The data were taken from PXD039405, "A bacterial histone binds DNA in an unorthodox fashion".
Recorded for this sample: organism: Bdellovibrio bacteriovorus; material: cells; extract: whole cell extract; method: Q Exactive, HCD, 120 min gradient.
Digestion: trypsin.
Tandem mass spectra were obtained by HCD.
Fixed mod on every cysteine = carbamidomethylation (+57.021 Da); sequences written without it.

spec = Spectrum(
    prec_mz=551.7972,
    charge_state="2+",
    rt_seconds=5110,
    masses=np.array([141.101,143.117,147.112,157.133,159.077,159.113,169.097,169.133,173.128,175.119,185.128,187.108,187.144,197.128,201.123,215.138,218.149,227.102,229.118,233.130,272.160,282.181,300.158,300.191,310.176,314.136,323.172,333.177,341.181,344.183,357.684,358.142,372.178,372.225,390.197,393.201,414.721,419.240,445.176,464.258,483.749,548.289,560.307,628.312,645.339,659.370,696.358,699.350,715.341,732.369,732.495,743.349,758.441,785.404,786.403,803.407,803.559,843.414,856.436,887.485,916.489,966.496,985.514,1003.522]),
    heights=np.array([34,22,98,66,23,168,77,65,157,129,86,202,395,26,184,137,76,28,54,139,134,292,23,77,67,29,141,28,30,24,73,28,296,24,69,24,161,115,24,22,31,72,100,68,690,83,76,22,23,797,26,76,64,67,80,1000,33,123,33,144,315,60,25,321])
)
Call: VSLASPEMIR (confidence 0.90)
Modified residues: none
Error: -4.9 ppm
Explained intensity: 66%
Cleavages seen: 8 of 9
Protein: DNA-directed RNA polymerase subunit beta' (rpoC, Q6MJ10)
Protein's organism: Bdellovibrio bacteriovorus
Neutral mass: 1101.580 Da
Peak labels: y1 = 175.119 | y3 = 419.240 | y4 = 548.289 | y5 = 645.339 | y5^2+ = 323.172 | y6 = 732.369 | y7 = 803.407 | y8 = 916.489 | y9 = 1003.522 | b2 = 187.108 | b3 = 300.191 | y5-17 = 628.312 | y6-17 = 715.341 | y6-18^2+ = 357.684 | y7-18^2+ = 393.201 | y9-18 = 985.514 | b2-18 = 169.097 | b3-18 = 282.181 | a2 = 159.113 | int LA-28 = 157.133 | int AS = 159.077 | int SL-28 = 173.128 | int LA = 185.128 | int SL = 201.123 | int PE = 227.102 | int SLA = 272.160 | int SPE = 314.136 | int PEM = 358.142 | int SPEM = 445.176